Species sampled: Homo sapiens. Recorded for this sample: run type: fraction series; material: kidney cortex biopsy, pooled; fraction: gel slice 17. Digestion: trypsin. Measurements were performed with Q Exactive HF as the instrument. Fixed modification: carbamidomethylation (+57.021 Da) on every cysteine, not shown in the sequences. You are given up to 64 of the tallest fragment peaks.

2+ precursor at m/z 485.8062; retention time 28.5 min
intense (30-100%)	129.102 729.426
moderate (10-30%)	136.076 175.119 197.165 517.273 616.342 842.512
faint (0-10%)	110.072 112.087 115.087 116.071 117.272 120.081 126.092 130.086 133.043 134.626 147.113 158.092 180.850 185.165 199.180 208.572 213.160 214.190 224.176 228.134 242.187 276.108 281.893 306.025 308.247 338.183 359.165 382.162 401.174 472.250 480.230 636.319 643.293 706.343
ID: KILVVQDR
Est. probability: 0.99
Other contenders: none
Formula: C43H79N13O12
Monoisotopic mass: 969.5971 Da
Error: +0.8 ppm
Explained intensity: 47%
Backbone bonds with an ion: 5 of 7
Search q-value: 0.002
Organism: Homo sapiens
What each peak is:
- 112.087: Imm-R-NH3
- 158.092: y1-NH3
- 175.119: y1
- 185.165: LV-CO internal
- 213.160: LV internal
- 214.190: a2
- 224.176: b2-H2O
- 228.134: VQ internal
- 242.187: b2
- 517.273: y4
- 616.342: y5
- 729.426: y6
- 842.512: y7